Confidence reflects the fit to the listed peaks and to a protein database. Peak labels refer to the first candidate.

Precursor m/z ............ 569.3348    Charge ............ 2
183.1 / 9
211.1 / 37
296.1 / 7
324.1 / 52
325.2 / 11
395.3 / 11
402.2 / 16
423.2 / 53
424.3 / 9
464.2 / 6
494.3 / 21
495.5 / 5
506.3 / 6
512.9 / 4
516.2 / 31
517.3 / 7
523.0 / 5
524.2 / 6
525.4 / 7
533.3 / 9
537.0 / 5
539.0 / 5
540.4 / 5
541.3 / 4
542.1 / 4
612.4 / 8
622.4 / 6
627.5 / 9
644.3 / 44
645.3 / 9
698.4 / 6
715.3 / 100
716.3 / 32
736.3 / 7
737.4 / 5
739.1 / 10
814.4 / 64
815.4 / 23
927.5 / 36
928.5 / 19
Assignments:
402.2  y4+
516.2  y5+ +N
644.3  y6+ +Q
715.3  y7+ +A
814.4  y8+ +V
927.5  y9+ +I
464.2  y9++
211.1  b2+ +[Delta:H(2)C(2)]-LA
324.1  b3+ +I
423.2  b4+ +V
494.3  b5+ +A
622.4  b6+ +Q
736.3  b7+ +N
698.4  y7-NH3+
183.1  a2+
296.1  a3+
395.3  a4+
424.3  b4+ 13C
495.5  b5+ 13C
517.3  y5+ 13C
645.3  y6+ 13C
716.3  y7+ 13C
928.5  y9+ 13C
Putative peptide: [Delta:H(2)C(2)]-LAIVAQNPGTK [medium, 80%]

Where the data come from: The sample originates from Trypanosoma cruzi Dm28c. Sample details: strain: Dm28c; genotype: wild type. Enzyme used for proteolysis: trypsin. Instrument for these spectra: LTQ Orbitrap XL ETD. Fragment masses are of low resolution, good to about 0.5 m/z.